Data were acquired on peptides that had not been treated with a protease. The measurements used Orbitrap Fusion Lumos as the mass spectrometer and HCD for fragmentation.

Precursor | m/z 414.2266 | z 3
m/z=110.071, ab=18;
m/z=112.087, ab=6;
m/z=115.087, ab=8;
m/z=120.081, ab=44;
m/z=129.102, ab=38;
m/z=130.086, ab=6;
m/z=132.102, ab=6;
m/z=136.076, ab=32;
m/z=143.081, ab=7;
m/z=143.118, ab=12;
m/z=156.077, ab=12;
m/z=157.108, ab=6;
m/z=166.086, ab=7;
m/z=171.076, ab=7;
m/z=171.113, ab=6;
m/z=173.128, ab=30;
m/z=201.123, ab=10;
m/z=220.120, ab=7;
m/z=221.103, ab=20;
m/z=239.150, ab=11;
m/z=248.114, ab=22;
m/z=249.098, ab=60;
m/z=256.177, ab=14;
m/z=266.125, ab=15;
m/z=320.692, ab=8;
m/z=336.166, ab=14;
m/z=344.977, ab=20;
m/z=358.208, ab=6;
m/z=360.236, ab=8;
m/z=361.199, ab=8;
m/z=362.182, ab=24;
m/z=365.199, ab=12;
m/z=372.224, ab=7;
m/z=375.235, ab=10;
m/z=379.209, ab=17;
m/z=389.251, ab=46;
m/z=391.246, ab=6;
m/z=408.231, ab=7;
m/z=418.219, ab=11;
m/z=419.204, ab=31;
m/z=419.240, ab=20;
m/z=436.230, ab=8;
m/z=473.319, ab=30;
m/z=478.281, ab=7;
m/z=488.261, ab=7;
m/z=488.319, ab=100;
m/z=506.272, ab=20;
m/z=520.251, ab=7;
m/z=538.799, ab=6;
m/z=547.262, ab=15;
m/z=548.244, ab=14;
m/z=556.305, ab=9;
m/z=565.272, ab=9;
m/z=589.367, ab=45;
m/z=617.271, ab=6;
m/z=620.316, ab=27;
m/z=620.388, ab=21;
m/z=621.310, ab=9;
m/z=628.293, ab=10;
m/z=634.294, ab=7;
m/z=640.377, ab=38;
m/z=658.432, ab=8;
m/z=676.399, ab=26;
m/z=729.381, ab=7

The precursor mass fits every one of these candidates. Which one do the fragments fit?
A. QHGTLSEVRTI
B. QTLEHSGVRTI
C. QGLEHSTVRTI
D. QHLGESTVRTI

Option D.

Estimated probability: 99%
Ions assigned:
488.319,y4
249.098,b2-17
389.251,y3
589.367,y5
419.204,b4-17
173.128,internal-TV-28
676.399,y6
362.182,b3-17
248.114,b2-18
110.071,immonium H
379.209,b3
266.125,b2
547.262,b5-18
256.177,internal-VR
548.244,b5-17
143.118,internal-LG-28
418.219,b4-18
201.123,internal-TV
565.272,b5
361.199,b3-18
436.230,b4
634.294,b6-18
372.224,y3-17
132.102,y1
171.113,internal-LG
112.087,immonium R-17